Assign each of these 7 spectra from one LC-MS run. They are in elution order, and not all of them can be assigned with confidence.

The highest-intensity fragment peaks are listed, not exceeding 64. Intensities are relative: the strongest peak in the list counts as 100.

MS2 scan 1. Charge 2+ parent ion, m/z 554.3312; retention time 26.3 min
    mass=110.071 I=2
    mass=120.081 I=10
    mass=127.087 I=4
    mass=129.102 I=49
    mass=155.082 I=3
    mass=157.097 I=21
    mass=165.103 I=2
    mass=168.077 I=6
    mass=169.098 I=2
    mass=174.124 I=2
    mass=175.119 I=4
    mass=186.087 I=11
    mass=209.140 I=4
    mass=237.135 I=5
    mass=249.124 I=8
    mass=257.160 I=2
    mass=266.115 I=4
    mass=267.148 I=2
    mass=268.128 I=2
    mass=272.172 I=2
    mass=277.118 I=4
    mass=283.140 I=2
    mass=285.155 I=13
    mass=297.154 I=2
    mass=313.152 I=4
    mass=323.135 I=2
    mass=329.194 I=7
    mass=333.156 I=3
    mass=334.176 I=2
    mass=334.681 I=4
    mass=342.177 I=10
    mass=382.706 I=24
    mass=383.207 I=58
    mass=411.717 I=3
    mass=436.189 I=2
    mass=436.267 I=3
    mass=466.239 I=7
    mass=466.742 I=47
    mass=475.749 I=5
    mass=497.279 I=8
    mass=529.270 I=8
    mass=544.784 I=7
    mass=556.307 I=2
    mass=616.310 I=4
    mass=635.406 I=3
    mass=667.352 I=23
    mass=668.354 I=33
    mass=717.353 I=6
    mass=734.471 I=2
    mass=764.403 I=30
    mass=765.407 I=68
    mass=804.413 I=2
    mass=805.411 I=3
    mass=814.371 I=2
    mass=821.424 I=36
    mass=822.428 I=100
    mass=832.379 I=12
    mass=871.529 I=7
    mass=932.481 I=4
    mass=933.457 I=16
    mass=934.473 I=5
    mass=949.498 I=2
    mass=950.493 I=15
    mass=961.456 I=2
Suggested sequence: HVHVHILPR (prob. 90%)
Error: +1.5 ppm
Explained intensity: 4%
Bond coverage: 5 of 8
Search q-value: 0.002
Source protein: Bis(5'-adenosyl)-triphosphatase (Fhit, Q9JIX3)
Taxon: Rattus norvegicus
Fragment assignments: immonium H = 110.071, y1 = 175.119, a2 = 209.140, b2 = 237.135, y2 = 272.172, y7²⁺ = 436.267, y5 = 635.406, y6 = 734.471, y7 = 871.529

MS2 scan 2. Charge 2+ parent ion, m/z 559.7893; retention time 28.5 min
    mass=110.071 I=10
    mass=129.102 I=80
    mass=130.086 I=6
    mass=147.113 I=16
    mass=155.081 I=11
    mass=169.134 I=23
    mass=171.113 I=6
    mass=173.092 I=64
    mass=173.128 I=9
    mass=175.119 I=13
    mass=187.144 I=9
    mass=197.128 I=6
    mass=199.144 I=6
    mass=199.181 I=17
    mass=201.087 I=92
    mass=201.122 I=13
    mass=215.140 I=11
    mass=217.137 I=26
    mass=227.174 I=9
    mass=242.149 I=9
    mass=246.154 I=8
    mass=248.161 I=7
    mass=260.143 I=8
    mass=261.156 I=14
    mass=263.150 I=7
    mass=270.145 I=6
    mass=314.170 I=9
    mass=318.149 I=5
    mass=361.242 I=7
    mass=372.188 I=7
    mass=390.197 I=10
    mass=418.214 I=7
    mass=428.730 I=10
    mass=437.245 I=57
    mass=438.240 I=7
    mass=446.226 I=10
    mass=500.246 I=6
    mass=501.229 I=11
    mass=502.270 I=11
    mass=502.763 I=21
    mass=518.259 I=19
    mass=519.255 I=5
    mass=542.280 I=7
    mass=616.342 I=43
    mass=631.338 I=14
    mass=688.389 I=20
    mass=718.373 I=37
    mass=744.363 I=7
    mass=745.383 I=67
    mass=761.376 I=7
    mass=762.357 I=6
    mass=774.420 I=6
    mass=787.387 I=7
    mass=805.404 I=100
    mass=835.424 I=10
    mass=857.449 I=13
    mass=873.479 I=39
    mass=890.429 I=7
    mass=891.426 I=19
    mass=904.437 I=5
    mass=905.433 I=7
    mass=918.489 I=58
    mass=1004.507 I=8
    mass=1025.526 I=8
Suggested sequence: AEISSIQENK (prob. 99%)
Error: +2.3 ppm
Explained intensity: 46%
Bond coverage: 8 of 9
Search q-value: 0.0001
Source protein: Ankycorbin (Rai14, Q5U312)
Taxon: Rattus norvegicus
Fragment assignments: y1-H2O = 129.102, y1-NH3 = 130.086, y1 = 147.113, a2 = 173.092, b2 = 201.087, y2 = 261.156, b3 = 314.170, y3-H2O = 372.188, y3 = 390.197, y4-H2O = 500.246, y4-NH3 = 501.229, y4 = 518.259, y5 = 631.338, y6 = 718.373, y7-H2O = 787.387, y7 = 805.404, y8 = 918.489

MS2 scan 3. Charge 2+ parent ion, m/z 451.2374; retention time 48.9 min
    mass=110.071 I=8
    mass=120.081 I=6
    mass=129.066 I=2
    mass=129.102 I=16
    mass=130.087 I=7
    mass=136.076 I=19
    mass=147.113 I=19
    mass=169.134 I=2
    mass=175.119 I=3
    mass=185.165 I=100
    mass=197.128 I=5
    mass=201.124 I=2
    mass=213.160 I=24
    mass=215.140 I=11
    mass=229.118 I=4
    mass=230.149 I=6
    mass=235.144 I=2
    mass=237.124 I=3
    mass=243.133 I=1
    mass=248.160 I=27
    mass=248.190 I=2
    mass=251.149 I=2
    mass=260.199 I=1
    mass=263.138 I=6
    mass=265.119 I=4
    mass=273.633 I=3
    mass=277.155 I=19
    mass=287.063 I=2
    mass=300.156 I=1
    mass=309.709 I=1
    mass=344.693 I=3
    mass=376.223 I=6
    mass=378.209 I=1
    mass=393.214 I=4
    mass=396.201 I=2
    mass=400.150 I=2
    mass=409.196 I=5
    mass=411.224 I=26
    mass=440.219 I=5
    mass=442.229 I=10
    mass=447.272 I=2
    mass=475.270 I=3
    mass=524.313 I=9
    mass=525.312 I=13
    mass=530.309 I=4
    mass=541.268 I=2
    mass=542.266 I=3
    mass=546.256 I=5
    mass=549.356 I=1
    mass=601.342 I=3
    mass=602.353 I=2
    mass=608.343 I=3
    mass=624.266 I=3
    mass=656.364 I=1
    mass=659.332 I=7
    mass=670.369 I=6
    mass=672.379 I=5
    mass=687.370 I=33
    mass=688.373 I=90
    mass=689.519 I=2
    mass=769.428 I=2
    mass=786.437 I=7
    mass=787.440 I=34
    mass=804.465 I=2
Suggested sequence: EILHC[+45.9877]LK (prob. 90%)
Error: +4.6 ppm
Explained intensity: 17%
Bond coverage: 5 of 6
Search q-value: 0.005
Source protein: tRNA (cytosine(34)-C(5))-methyltransferase (Nsun2, D4A3S8)
Taxon: Rattus norvegicus
Fragment assignments: immonium H = 110.071, y1-H2O = 129.102, y1-NH3 = 130.087, y1 = 147.113, a2 = 215.140, b2 = 243.133, y2 = 260.199, y4-NH3²⁺ = 265.119, y4²⁺ = 273.633, y6-NH3²⁺ = 378.209, y3 = 409.196, prec-H2O²⁺ = 442.229, b4-H2O = 475.270, y4 = 546.256, b5-H2O = 624.266, y5 = 659.332

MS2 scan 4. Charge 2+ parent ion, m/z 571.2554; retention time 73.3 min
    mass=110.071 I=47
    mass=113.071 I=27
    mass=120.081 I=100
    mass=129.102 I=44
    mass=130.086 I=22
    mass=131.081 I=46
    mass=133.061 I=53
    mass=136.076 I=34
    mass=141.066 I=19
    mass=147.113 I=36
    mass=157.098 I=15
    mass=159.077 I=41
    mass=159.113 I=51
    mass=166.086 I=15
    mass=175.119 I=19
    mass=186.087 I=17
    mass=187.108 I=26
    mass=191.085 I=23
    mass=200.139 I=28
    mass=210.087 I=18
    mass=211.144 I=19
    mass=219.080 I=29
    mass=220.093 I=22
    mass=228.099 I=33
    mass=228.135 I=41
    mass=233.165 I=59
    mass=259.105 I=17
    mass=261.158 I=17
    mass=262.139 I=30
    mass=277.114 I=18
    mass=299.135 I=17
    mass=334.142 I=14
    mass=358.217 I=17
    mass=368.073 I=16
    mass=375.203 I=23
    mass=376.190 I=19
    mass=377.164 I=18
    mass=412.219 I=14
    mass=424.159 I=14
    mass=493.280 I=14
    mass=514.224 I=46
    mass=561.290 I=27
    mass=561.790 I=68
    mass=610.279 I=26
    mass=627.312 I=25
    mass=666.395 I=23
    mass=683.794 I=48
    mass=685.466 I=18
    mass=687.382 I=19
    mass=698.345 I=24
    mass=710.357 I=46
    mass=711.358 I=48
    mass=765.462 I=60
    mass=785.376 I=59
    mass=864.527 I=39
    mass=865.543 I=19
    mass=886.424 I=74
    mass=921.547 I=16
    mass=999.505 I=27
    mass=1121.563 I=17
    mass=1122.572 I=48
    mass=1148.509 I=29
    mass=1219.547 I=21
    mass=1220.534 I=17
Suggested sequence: GQLLC[+45.9877]PTC[+45.9877]SK (prob. 60%)
Fragment assignments: y1-H2O = 129.102, y1-NH3 = 130.086, y1 = 147.113, b2 = 186.087

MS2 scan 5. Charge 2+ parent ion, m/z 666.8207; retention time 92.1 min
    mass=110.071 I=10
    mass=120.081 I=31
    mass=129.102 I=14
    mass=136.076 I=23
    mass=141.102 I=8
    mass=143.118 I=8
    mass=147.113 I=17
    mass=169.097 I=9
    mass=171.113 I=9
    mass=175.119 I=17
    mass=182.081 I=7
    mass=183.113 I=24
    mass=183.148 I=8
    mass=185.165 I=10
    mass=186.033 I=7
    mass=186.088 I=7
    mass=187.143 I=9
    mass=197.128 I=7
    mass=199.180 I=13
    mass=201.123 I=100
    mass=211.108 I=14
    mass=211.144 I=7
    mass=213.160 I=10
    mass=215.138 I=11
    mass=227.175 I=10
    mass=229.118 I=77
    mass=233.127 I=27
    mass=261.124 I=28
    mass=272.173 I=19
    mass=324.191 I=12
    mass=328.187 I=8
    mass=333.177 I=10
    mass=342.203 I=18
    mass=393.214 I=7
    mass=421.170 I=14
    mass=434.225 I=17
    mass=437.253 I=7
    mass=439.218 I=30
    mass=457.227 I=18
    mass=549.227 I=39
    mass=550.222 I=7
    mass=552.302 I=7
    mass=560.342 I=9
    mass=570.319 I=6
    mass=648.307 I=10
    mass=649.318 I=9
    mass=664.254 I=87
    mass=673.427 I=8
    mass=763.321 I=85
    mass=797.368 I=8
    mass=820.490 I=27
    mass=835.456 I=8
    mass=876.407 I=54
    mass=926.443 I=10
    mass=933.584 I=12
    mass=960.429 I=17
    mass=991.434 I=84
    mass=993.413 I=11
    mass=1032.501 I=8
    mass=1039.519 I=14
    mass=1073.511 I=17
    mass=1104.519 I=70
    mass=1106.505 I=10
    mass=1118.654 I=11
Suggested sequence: EVLDLVDQC[+45.9877]PR (prob. 99%)
Error: +4.1 ppm
Explained intensity: 60%
Bond coverage: 9 of 10
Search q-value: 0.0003
Source protein: UMP-CMP kinase 2, mitochondrial (Cmpk2, D3ZC63)
Taxon: Rattus norvegicus
Fragment assignments: y1 = 175.119, internal VL-CO = 185.165, a2 = 201.123, b2-H2O = 211.108, internal VL = 213.160, b2 = 229.118, y2 = 272.173, b3-H2O = 324.191, internal VLD = 328.187, b3 = 342.203, y3 = 421.170, b4-H2O = 439.218, b4 = 457.227, y4 = 549.227, b5-H2O = 552.302, b5 = 570.319, y5 = 664.254, y6 = 763.321, y7 = 876.407, y8 = 991.434, y9 = 1104.519

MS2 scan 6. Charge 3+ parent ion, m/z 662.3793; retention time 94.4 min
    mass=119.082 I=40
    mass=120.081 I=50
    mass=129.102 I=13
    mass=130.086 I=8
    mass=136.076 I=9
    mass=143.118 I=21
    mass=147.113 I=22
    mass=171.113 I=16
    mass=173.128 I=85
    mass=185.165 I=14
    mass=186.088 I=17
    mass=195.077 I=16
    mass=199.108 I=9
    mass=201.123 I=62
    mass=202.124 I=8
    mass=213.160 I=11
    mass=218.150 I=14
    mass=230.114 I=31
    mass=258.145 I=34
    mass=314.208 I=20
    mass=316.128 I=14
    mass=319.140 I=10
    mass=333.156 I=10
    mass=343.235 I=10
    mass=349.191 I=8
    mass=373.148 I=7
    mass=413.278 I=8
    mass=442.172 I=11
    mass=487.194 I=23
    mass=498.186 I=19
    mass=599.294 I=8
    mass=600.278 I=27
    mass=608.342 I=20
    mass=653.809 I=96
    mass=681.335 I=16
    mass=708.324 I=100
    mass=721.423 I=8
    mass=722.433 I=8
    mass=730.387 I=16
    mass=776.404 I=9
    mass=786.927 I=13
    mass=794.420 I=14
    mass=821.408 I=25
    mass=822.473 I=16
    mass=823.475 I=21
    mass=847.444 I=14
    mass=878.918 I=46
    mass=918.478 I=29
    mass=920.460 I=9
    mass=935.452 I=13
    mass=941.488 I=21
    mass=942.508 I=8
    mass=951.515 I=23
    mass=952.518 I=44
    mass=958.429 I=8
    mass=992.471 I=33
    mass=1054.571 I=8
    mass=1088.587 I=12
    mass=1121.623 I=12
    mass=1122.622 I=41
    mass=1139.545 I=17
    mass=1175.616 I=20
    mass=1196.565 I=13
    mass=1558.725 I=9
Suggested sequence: TVIVLGGGISGLAASYHLTR (prob. 90%)
Error: +2.8 ppm
Explained intensity: 26%
Bond coverage: 9 of 19
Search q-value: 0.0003
Source protein: Amine oxidase (Ppox, D3ZVN7)
Taxon: Rattus norvegicus
Fragment assignments: immonium Y = 136.076, a2 = 173.128, b2 = 201.123, internal AAS = 230.114, internal GIS = 258.145, b3 = 314.208, b4 = 413.278, y15²⁺ = 730.387, y6 = 776.404, y16²⁺ = 786.927, y7 = 847.444, y8 = 918.478, y10 = 1088.587, y11 = 1175.616
Further peaks fit a co-eluting peptide: QGFGNLPIC[+45.9877]MAK, charge 2, m/z 662.82; its peaks: y1 = 147.113, b2 = 186.088, y2 = 218.150, b3 = 333.156, y3 = 349.191, y4 = 498.186, y6 = 708.324, y7 = 821.408, y8 = 935.452, y9 = 992.471, y10 = 1139.545, y11 = 1196.565

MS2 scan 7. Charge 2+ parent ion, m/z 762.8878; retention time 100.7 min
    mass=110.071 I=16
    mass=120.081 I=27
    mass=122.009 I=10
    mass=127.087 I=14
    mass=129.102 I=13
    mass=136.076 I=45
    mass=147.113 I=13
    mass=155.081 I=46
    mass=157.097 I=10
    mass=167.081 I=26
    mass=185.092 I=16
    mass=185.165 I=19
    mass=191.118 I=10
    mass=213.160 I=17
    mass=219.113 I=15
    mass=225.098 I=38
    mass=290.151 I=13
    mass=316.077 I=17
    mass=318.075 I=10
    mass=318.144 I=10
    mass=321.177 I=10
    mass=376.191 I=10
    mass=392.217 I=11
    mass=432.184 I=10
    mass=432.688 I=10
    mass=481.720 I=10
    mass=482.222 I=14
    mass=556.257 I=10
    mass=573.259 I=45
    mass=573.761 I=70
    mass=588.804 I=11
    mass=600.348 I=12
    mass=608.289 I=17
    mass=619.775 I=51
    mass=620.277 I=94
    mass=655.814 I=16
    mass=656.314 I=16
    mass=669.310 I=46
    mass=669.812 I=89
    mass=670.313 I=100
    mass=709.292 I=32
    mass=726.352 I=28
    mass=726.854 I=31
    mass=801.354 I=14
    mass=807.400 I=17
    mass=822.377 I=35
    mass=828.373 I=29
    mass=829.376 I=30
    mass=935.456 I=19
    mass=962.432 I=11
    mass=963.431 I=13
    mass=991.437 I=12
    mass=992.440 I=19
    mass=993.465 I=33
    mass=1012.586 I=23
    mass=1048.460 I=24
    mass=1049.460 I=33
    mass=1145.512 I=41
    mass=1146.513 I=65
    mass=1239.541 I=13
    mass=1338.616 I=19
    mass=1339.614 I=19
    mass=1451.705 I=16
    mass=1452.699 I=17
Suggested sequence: AFAELWAFDAAQGK (prob. 90%)
Error: +13.2 ppm
Explained intensity: 7%
Bond coverage: 4 of 13
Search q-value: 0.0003
Source protein: Protein AMBP (Ambp, Q64240)
Taxon: Rattus norvegicus
Fragment assignments: immonium F = 120.081, y1-H2O = 129.102, y1 = 147.113, a2 = 191.118, b2 = 219.113, b3 = 290.151, y8 = 807.400

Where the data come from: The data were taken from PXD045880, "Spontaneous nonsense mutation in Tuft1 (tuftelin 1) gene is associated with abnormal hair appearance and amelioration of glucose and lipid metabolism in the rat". The sample analysed here came from Rattus norvegicus. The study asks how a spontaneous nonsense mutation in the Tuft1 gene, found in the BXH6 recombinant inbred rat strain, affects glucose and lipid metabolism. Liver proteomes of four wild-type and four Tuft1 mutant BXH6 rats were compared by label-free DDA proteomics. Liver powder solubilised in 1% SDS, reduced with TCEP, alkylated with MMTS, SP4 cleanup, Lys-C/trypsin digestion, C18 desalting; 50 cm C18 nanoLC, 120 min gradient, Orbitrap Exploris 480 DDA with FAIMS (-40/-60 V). The sample: strain: BXH6 recombinant inbred; material: liver; genotype: wild type. The enzyme used for digestion was trypsin. The instrument was Orbitrap Exploris 480, and the fragmentation method was HCD.